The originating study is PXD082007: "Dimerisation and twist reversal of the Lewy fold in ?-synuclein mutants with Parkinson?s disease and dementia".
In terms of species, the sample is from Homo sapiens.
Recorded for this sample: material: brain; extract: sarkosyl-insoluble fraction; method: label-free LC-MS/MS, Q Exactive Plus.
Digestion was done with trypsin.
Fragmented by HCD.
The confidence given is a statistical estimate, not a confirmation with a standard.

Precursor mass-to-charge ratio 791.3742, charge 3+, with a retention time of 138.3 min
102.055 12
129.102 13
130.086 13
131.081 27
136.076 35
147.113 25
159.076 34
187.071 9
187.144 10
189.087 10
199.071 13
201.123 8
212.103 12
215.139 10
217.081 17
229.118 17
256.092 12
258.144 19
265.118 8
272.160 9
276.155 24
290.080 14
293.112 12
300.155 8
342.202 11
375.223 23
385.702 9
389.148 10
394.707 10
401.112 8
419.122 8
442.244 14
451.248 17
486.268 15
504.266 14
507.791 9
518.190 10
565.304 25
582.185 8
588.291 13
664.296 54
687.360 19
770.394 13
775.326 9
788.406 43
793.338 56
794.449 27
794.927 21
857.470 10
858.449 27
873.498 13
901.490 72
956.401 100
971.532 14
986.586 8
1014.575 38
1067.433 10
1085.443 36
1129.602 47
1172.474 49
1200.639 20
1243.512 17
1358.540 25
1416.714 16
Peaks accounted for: imm(E) 102.055; y1-H2O 129.102; y1-NH3 130.086; a2 131.081; imm(Y) 136.076; y1 147.113; b2 159.076; internal-DA 187.071; internal-TL-CO 187.144; internal-SE-CO 189.087; internal-SE-H2O 199.071; internal-VT 201.123; internal-TL 215.139; internal-SE 217.081; internal-LD 229.118; y2-H2O 258.144; internal-EY-CO 265.118; b3 272.160; y2 276.155; internal-EC[Carbamidomethyl] 290.080; internal-EY 293.112; internal-LDA 300.155; internal-LLD 342.202; y3 375.223; b7-H2O^2+ 385.702; internal-C[Carbamidomethyl]EV 389.148; b7^2+ 394.707; internal-EC[Carbamidomethyl]E-H2O 401.112; internal-EC[Carbamidomethyl]E 419.122; b8-H2O^2+ 442.244; b8^2+ 451.248; y4 504.266; b9^2+ 507.791; internal-EC[Carbamidomethyl]EV 518.190; b10^2+ 565.304; internal-EYEC[Carbamidomethyl] 582.185; b5 588.291; y5 664.296; b6 687.360; b7-H2O 770.394; y6-H2O 775.326; b7 788.406; y6 793.338; a8 873.498; b8 901.490; y7 956.401; a9 986.586; b9 1014.575; y8-H2O 1067.433; y8 1085.443; b10 1129.602; y9 1172.474; b11 1200.639; y10 1243.512; y11 1358.540; b13 1416.714
Candidate: SAIC[Carbamidomethyl]RVTLLDASEYEC[Carbamidomethyl]EVEK (99%)
Monoisotopic mass: 2371.1036 Da
Precursor mass error: -1.2 ppm
Intensity explained: 90%
Bonds covered: 17 of 19
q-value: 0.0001
From protein: Band 4.1-like protein 1 (EPB41L1, Q9H4G0)
Measured neutral mass: 2371.101 Da
Residues whose order the peaks leave open: S1-A2, C4-R5